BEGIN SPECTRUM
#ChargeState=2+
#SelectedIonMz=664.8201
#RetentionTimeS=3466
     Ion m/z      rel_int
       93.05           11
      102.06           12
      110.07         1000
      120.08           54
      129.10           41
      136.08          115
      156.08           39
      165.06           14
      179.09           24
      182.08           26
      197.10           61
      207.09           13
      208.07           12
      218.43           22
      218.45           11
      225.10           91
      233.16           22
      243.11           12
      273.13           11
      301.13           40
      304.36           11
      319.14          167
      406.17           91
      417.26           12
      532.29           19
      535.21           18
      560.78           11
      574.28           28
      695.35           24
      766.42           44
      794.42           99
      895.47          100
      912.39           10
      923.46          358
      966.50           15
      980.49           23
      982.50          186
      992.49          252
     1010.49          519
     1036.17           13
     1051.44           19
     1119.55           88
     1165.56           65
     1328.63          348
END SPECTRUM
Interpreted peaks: 102.06 = immonium E, 110.07 = immonium H, 120.08 = immonium F, 136.08 = immonium Y, 182.08 = y1, 197.10 = int SH-CO, 207.09 = int SH-H2O, 225.10 = int SH, 233.16 = a2, 301.13 = y2-H2O, 319.14 = y2, 406.17 = y3, 417.26 = b3, 532.29 = b4, 535.21 = y4, 574.28 = b9++, 695.35 = b5, 766.42 = a6, 794.42 = b6, 895.47 = a7, 923.46 = b7, 982.50 = a8, 992.49 = b8-H2O, 1010.49 = b8, 1051.44 = y8-NH3, 1328.63 = parent
Proposed sequence: LFRDYVESHY, firm, 99%
PTMs: none; Chemical formula: C62H85N15O18; Error: +4.5 ppm; Intensity explained: 90%; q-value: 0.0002; Source protein: E3 ubiquitin-protein ligase ARIH2 (ARIH2, O95376); Position in protein: 214-223

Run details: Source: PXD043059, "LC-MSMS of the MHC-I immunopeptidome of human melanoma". The analysed material came from Homo sapiens. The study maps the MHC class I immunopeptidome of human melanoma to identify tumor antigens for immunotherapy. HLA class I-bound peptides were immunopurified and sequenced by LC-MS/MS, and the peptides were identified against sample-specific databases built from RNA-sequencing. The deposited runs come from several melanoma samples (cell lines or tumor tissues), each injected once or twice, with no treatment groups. Recorded for this sample: extract: MHC class I immunoprecipitated peptides. The experiment did not involve protease digestion of the sample. The peptides were measured on orbitrap.